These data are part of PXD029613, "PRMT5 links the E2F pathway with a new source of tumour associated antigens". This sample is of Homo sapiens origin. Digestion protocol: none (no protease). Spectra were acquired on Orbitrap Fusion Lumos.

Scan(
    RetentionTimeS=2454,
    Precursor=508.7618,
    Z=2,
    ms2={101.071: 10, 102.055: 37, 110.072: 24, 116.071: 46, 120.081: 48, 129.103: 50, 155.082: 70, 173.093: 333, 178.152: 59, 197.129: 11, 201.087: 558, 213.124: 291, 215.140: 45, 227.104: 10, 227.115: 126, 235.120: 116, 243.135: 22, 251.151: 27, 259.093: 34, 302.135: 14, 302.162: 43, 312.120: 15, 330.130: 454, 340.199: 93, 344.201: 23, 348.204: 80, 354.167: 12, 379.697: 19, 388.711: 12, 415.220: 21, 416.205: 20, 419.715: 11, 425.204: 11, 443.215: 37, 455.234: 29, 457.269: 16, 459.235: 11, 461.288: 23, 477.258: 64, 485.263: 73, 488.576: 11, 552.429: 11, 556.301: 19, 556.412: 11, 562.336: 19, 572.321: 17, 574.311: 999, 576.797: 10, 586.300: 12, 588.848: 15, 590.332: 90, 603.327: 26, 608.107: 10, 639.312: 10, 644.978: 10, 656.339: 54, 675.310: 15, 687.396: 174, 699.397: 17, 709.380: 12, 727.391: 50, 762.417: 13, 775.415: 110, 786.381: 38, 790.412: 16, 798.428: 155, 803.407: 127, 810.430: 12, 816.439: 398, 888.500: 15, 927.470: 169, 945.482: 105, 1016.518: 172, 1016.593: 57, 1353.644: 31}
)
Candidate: AEELPHIHA - 0.99
Modified residues: none; Elemental formula: C45H69N13O14; Monoisotopic mass: 1015.5087 Da; Precursor mass error: +0.3 ppm; Bonds covered: 8 of 8; Measured neutral mass: 1015.509 Da; Order not fixed by the main ion series: none
Fragment matches: {"E immonium": 102.055, "H immonium": 110.072, "a2": 173.093, "b2": 201.087, "EL-CO internal": 215.140, "y2": 227.115, "PH internal": 235.120, "EL internal": 243.135, "HI internal": 251.151, "EE internal": 259.093, "a3": 302.135, "b3-H2O": 312.120, "b3": 330.130, "y3": 340.199, "y6++": 344.201, "LPH internal": 348.204, "a4": 415.220, "b4-H2O": 425.204, "b4": 443.215, "b8-H2O++": 455.234, "LPHI internal": 461.288, "y4": 477.258, "PHIH internal": 485.263, "y5": 574.311, "y6": 687.396, "a7": 762.417, "b7": 790.412, "y7-H2O": 798.428, "y7": 816.439, "b8": 927.470, "y8": 945.482, "p": 1016.518}